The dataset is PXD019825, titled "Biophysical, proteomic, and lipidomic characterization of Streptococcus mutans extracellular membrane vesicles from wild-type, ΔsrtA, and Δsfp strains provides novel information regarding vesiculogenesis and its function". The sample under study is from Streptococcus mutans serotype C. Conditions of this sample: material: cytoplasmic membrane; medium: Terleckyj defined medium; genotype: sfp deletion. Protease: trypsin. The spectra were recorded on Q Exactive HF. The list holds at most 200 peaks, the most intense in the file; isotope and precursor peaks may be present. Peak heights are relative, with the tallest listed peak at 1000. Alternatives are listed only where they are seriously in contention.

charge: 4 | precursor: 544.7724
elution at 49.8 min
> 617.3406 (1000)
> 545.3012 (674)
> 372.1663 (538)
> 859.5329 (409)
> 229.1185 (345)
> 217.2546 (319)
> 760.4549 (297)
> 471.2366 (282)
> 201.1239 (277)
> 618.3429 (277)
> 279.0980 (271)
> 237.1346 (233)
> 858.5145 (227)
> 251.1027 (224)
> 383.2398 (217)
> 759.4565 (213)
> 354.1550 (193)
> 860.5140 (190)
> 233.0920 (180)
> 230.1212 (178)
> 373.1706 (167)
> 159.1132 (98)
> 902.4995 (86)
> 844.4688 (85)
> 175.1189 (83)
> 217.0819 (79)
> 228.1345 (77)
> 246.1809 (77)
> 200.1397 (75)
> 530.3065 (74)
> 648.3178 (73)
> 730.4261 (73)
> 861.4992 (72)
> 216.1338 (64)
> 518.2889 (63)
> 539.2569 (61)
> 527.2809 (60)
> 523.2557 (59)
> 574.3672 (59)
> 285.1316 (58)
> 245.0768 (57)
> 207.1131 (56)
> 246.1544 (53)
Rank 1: YDENQEKPTLNNISFHVK
Estimated confidence: 0.90
Alternatives: none in contention
Mods: none
Elemental formula: C96H146N26O32
Calculated mass: 2175.0596 Da
Precursor mass error: +0.4 ppm
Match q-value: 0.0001
Organism: Streptococcus mutans
Order taken from the database: Y1-D2, E3-N11, V17-K18
Marked peaks: 246.1809 = y2+, 383.2398 = y3+, 530.3065 = y4+, 617.3406 = y5+, 730.4261 = y6+, 844.4688 = y7+, 279.0980 = b2+, 251.1027 = a2+, 354.1550 = internal SFH-H2O, 372.1663 = internal SFH, 471.2366 = internal SFHV, 373.1706 = internal SFH isotope, 618.3429 = y5+ isotope